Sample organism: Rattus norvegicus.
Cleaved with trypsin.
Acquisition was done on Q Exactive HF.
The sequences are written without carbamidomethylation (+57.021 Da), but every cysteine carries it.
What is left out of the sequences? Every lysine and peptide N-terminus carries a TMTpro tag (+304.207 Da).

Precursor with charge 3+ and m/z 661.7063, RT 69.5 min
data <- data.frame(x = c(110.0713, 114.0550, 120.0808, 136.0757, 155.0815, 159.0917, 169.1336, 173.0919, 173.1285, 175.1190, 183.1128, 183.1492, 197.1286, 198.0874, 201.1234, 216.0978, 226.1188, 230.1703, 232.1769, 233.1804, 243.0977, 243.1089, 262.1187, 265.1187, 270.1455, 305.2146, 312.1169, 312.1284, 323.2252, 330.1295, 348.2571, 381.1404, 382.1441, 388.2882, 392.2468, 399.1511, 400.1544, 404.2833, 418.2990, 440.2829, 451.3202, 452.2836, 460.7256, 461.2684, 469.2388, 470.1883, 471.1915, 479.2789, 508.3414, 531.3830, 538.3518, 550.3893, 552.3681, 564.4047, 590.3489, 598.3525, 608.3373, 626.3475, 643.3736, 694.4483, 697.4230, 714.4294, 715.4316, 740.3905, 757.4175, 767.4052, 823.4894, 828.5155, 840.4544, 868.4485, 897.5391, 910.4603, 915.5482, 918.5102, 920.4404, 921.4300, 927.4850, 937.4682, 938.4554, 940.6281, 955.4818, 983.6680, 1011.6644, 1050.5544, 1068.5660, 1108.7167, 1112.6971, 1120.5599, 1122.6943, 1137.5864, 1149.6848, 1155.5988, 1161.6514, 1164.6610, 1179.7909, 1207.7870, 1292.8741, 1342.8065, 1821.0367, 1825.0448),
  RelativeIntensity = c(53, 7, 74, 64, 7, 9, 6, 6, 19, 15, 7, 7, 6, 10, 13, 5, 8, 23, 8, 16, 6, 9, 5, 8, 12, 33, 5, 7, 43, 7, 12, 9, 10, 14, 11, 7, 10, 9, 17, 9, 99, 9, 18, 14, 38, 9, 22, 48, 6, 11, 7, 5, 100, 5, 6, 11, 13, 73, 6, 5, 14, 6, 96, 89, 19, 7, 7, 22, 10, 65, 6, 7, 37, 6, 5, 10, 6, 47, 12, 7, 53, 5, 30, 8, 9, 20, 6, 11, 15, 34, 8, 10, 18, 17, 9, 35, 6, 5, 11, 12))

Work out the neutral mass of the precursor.
1982.097 Da = 3 × (m/z − 1.00728).

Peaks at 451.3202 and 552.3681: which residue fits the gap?
The difference is 101.0479, which corresponds to threonine (T), residue mass 101.0477.

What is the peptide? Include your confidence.
  SSFNQSLSLYTK, 0.99

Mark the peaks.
[(552.3681, "y2"), (451.3202, "y1"), (715.4316, "y3"), (740.3905, "b4"), (120.0808, "immonium F"), (626.3475, "b3"), (868.4485, "b5"), (136.0757, "immonium Y"), (955.4818, "b6"), (479.2789, "b2"), (937.4682, "b6-H2O"), (915.5482, "y5"), (1137.5864, "b8-H2O"), (305.2146, "intact tag"), (828.5155, "y4"), (173.1285, "SL-CO internal"), (697.4230, "y3-H2O"), (461.2684, "b2-H2O"), (608.3373, "b3-H2O"), (201.1234, "SL internal"), (938.4554, "b6-NH3"), (598.3525, "a3"), (392.2468, "b1"), (198.0874, "QS-H2O internal"), (1155.5988, "b8"), (840.4544, "a5"), (243.1089, "NQ internal"), (1068.5660, "b7"), (1050.5544, "b7-H2O"), (265.1187, "YT internal"), (183.1128, "SL-H2O internal"), (897.5391, "y5-H2O"), (927.4850, "a6"), (262.1187, "FN internal"), (216.0978, "QS internal")]

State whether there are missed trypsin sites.
Count: 0.

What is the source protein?
Arginyl-tRNA--protein transferase 1 (Ate1, A0A8I6AL43), residues 331 to 342.

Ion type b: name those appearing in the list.
b1, b2, b3, b4, b5, b6, b7 and b8.

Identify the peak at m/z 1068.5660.
At m/z 1068.5660: b7, corresponding to the first 7 residues (SSFNQSL), charge 1+.